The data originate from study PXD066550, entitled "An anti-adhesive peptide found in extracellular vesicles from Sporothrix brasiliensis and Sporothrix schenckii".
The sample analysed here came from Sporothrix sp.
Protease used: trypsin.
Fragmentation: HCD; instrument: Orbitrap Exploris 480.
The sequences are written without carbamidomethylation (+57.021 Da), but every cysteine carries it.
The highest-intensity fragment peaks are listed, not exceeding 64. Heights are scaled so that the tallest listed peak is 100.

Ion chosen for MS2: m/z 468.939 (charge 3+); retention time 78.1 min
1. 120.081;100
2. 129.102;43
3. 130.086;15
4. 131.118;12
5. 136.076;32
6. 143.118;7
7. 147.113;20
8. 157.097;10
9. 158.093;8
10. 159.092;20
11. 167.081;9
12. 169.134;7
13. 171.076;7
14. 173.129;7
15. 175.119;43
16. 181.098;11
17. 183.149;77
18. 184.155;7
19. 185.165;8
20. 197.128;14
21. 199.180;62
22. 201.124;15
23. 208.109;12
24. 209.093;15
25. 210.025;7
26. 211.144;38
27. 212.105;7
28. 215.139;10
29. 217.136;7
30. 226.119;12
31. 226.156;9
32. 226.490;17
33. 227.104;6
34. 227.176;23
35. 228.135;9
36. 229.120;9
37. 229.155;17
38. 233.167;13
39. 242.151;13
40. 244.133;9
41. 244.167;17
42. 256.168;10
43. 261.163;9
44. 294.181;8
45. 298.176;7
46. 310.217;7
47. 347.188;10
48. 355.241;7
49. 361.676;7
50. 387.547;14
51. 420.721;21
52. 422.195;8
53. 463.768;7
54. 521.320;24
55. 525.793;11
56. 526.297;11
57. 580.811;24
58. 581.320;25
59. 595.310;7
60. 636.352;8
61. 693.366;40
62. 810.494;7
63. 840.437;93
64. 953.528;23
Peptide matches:
- LLQPIFGDAFKR | very high
Modified residues: none
Molecular formula: C67H105N17O16
Matched intensity: 57%
From protein: DUF1761-domain-containing protein (SEUCBS140593_000476, A0ABP0AQ60)
Precursor neutral mass: 1403.795 Da
Termini: one end was not made by the enzyme
Identified fragments:
| m/z | ion |
|---|---|
| 175.119 | y_1 |
| 521.320 | y_4 |
| 261.163 | y_4++ |
| 636.352 | y_5 |
| 693.366 | y_6 |
| 347.188 | y_6++ |
| 840.437 | y_7 |
| 420.721 | y_7++ |
| 953.528 | y_8 |
| 525.793 | y_9++ |
| 227.176 | b_2 |
| 355.241 | b_3 |
| 158.093 | y_1-NH3 |
| 217.136 | y_3-NH3++ |
| 580.811 | y_10-H2O++ |
| 199.180 | a_2 |
| 183.149 | int PI-CO |
| 211.144 | int PI |
| 226.119 | int QP |
| 242.151 | int LQ |
| 120.081 | Imm-F |
| 526.297 | y_9++ isotope |